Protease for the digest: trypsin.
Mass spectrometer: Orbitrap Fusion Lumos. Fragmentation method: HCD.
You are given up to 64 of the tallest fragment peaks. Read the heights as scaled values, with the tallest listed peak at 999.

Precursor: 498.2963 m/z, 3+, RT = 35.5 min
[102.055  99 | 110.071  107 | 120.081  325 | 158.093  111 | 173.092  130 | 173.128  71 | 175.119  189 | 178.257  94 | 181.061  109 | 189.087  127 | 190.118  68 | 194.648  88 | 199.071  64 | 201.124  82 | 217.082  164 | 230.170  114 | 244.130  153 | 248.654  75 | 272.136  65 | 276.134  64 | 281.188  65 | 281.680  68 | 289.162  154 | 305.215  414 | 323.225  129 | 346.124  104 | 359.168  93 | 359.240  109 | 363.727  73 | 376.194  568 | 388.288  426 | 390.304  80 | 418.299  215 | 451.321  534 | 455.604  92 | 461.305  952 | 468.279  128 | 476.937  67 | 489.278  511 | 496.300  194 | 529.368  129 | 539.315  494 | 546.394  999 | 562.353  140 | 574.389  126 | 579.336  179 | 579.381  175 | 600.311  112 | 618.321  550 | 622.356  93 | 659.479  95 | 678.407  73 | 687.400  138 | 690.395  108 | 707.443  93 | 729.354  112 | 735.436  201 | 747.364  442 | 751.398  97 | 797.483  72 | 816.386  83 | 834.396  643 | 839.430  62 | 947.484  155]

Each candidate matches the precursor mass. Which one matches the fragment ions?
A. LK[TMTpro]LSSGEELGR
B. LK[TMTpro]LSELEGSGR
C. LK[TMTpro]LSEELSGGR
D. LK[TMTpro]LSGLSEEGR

Answer: C
A count of matched b and y ions gives 7 for A, 9 for B, 11 for C and 7 for D.

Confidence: confident
Fragment matches: {"175.119": "y1", "289.162": "y3", "376.194": "y4", "489.278": "y5", "618.321": "y6", "747.364": "y7", "834.396": "y8", "947.484": "y9", "690.395": "y10²⁺", "546.394": "b2", "659.479": "b3", "158.093": "y1-NH3", "272.136": "y3-NH3", "359.168": "y4-NH3", "600.311": "y6-H2O", "729.354": "y7-H2O", "816.386": "y8-H2O", "529.368": "b2-NH3", "173.128": "internal LS-CO", "189.087": "internal SE-CO", "199.071": "internal SE-H2O", "201.124": "internal LS", "217.082": "internal SE", "346.124": "internal SEE", "102.055": "E immonium", "305.215": "tag ion"}